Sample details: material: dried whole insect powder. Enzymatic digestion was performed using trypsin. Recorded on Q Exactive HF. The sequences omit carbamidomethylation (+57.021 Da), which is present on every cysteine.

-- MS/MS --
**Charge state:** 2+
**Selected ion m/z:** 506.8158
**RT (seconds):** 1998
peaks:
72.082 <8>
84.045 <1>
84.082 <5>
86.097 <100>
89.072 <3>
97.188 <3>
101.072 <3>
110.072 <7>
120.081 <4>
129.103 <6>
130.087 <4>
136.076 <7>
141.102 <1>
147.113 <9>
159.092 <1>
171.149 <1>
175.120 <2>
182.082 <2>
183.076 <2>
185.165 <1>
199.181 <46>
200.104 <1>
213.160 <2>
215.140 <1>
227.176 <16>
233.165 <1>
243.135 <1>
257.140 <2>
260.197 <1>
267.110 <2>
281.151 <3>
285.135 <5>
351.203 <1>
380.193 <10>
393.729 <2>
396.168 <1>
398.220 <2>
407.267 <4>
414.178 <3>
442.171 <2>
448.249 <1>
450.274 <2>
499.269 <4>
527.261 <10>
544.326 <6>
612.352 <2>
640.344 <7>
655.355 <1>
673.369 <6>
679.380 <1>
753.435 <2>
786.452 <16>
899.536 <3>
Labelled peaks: {"imm. E-18": 84.05, "imm. K-17": 84.08, "imm. L/I": 86.10, "imm. H": 110.07, "imm. F": 120.08, "y1-18": 129.10, "y1-17": 130.09, "y1": 147.11, "a2": 199.18, "int. LE-28": 215.14, "b2": 227.18, "int. LE": 243.14, "int. HF-28": 257.14, "y2": 260.20, "int. EH": 267.11, "int. HF": 285.14, "int. LEH": 380.19, "y6(2+)": 393.73, "int. EHF-18": 396.17, "int. HFI": 398.22, "y3": 407.27, "int. EHF": 414.18, "y7(2+)": 450.27, "int. LEHF": 527.26, "y4": 544.33, "y5-18": 655.36, "y5": 673.37, "b6": 753.44, "y6": 786.45, "y7": 899.54}
Proposed peptide: LILEHFIK (prob. 50%); IIIEHFIK (prob. 50%)
The I/L forms fit the peaks equally well.